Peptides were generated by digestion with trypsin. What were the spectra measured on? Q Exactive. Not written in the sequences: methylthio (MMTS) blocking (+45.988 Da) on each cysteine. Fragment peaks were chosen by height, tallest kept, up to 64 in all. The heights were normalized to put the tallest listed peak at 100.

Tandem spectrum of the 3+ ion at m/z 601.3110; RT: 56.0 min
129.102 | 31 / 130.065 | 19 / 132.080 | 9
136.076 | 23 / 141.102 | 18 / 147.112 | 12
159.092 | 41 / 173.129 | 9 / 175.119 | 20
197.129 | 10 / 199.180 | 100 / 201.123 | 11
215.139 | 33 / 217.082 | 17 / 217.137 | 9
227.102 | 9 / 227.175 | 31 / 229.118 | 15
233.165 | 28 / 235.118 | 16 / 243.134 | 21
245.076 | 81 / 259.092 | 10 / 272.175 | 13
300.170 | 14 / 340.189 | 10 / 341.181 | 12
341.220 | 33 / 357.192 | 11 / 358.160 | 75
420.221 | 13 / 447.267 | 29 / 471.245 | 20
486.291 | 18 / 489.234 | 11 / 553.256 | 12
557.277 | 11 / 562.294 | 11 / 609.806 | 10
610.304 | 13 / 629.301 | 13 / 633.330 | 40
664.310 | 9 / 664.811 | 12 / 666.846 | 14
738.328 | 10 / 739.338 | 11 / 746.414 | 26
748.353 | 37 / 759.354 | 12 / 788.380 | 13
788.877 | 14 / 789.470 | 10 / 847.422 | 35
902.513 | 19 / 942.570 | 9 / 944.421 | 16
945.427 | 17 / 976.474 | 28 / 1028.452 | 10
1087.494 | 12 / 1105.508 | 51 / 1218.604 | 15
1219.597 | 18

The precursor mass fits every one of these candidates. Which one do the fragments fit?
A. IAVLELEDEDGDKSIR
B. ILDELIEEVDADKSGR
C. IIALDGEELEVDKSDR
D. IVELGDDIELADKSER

Answer: B
Ion matches (b and y): 1 for A, 14 for B, 5 for C and 1 for D.

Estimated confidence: firm
Matched peaks: y1 (175.12); y4 (447.27); y5 (562.29); y6 (633.33); y7 (748.35); y8 (847.42); y9 (976.47); y10 (1105.51); y10++ (553.26); y11 (1218.60); y11++ (609.81); y14++ (788.38); b2 (227.18); b4 (471.25); y10-H2O (1087.49); a2 (199.18); internal-LDE (358.16); y11++ iso1 (610.30); y14++ iso1 (788.88)